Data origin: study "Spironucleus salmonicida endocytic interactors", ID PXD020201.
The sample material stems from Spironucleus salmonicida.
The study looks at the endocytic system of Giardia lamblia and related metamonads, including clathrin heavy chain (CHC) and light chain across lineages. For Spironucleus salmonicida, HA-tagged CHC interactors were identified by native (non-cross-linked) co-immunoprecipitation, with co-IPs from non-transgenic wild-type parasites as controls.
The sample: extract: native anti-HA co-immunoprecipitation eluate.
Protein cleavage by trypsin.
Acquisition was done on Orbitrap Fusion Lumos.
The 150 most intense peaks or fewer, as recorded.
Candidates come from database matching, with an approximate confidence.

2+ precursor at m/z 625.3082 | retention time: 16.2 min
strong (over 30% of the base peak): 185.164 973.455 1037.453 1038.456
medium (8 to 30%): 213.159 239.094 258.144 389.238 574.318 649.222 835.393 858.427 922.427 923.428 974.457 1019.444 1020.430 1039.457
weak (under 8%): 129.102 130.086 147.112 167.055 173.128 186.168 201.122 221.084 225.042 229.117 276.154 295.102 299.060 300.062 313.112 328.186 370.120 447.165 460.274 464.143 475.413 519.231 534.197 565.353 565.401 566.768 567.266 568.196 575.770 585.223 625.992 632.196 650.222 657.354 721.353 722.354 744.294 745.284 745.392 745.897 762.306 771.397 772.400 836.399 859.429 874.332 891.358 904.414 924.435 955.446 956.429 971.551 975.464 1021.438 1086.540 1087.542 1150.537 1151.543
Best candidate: VIDSNM(+15.99)NAIEK
Assignment confidence: high, 99%
Mods: oxidation on M6; Precursor mass error: -0.1 ppm; Matched intensity: 84%; Backbone bonds with an ion: 10 of 10; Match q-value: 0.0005; Residues the ladder does not order: none
Fragment ions: 129.102 y1-H2O, 130.086 y1-NH3, 147.112 y1, 185.164 a2, 186.168 a2 13C, 201.122 int(ID-CO), 213.159 b2, 229.117 int(ID), 258.144 y2-H2O, 276.154 y2, 328.186 b3, 389.238 y3, 447.165 int(NM(+15.99)NA), 460.274 y4, 464.143 int(DSNM(+15.99)), 519.231 y9^2, 566.768 y10-H2O^2, 567.266 y10-H2O^2 13C, 574.318 y5, 575.770 y10^2, 657.354 y6-CH4SO, 721.353 y6, 771.397 y7-CH4SO, 772.400 y7-CH4SO 13C, 835.393 y7, 836.399 y7 13C, 858.427 y8-CH4SO, 859.429 y8-CH4SO 13C, 904.414 y8-H2O, 922.427 y8, 923.428 y8 13C, 924.435 y8 13C2, 973.455 y9-CH4SO, 974.457 y9-CH4SO 13C, 975.464 y9-CH4SO 13C2, 1019.444 y9-H2O, 1020.430 y9-NH3, 1021.438 y9-NH3 13C, 1037.453 y9, 1038.456 y9 13C, 1039.457 y9 13C2, 1086.540 y10-CH4SO, 1087.542 y10-CH4SO 13C, 1150.537 y10, 1151.543 y10 13C